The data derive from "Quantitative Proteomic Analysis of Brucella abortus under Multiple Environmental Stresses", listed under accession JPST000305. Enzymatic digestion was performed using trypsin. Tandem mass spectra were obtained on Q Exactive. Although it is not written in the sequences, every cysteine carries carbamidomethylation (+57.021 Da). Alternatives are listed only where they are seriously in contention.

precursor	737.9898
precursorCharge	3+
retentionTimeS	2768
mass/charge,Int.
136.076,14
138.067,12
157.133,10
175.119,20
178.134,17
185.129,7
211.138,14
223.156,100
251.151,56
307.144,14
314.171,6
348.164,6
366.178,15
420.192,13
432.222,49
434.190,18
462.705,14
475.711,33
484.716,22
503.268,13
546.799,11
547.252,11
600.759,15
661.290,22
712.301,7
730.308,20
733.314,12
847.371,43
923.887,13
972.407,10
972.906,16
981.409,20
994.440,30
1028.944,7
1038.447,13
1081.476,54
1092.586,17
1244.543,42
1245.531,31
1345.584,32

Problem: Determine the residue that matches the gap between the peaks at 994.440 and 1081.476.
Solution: Measured gap 87.036 versus residue mass 87.032: a match to serine (S).

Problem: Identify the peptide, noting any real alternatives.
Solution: HIN(deam)GYGSHTYSFWNDAGER (high)

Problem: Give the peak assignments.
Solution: {"immonium Y": 136.08, "y1": 175.12, "a2": 223.16, "b2": 251.15, "b3-H2O": 348.16, "b3": 366.18, "y4": 432.22, "b8++": 434.19, "b9-H2O++": 475.71, "b9++": 484.72, "y5": 547.25, "b11-H2O++": 600.76, "y6": 661.29, "b7-H2O": 712.30, "y12-NH3++": 733.31, "y7": 847.37, "y16++": 923.89, "y17-H2O++": 972.41, "y17-H2O++ iso1": 972.91, "y17++": 981.41, "y8": 994.44, "y18-H2O++": 1028.94, "y9": 1081.48, "y10": 1244.54, "y11": 1345.58}

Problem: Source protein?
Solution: Catalase (katA, P0A327), residues 190 to 208.

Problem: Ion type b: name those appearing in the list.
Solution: b2, b3, b8 and b9.

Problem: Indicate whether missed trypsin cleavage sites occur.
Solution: Missed sites: 0.